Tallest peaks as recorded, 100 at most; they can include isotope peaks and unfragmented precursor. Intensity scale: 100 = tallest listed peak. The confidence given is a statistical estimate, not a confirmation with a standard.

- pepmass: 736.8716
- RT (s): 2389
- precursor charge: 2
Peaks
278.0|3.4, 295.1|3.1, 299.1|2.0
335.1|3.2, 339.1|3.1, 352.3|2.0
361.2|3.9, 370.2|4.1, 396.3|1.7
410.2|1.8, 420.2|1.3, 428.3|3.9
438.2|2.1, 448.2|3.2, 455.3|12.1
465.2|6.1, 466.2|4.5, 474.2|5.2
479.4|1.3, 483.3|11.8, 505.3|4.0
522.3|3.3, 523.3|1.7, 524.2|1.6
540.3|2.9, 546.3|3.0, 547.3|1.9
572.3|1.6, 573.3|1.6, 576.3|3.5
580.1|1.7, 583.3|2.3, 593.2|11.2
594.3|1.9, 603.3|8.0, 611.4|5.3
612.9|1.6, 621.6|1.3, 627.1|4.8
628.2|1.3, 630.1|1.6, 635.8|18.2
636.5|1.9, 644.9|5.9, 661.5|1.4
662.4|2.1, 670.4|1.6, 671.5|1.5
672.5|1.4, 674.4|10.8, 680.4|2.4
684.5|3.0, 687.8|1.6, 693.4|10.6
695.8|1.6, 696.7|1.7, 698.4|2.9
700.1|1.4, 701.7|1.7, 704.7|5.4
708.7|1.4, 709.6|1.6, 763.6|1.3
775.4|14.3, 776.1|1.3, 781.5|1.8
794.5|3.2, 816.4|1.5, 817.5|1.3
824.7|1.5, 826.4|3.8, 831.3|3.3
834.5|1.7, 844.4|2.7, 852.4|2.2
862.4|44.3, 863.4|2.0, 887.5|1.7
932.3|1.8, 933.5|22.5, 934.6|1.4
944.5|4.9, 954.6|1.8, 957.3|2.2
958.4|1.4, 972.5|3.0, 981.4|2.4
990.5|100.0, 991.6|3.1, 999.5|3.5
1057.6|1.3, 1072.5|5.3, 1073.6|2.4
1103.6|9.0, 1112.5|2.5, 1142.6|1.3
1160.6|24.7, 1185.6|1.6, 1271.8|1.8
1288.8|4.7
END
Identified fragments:
- y3, 361.2
- y4, 474.2
- y5, 603.3
- y6, 674.4
- y7, 775.4
- y8, 862.4
- y9, 933.5
- y10, 990.5
- y11, 1103.6
- y12, 1160.6
- y13, 1288.8
- y13 2+, 644.9
- y14 2+, 693.4
- b4, 370.2
- b5, 483.3
- b6, 540.3
- b7, 611.4
- b8, 698.4
- b11, 999.5
- b12, 1112.5
- y8-H2O, 844.4
- y10-H2O, 972.5
- y13-H2O 2+, 635.8
- b3-H2O, 295.1
- b4-H2O, 352.3
- b5-H2O, 465.2
- b6-H2O, 522.3
- b7-H2O, 593.2
- b8-H2O, 680.4
- b10-H2O, 852.4
- b11-H2O, 981.4
- a5, 455.3
- a7, 583.3
- y8 iso1, 863.4
- y9 iso1, 934.6
- y10 iso1, 991.6
Potential peptides:
1) SPQGLGASTAEIS[+27.9949]AR - 85%
Mods: formylation on S13
Formula: C60H101N19O24
Calculated mass: 1471.7267 Da
Explained intensity: 73%
Cleavages seen: 12 of 14
Precursor neutral mass: 1471.729 Da

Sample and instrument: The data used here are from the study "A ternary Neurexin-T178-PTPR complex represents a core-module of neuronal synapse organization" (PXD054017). Organisms in this study: Mus musculus and Rattus norvegicus. Conditions of this sample: material: brain membrane fraction; treatment: affinity purification with anti-NRX1-3; method: Orbitrap Elite, CID top10. Proteolytic enzyme: trypsin. The experiment used CID for fragmentation. Fragment tolerance: 0.5 m/z.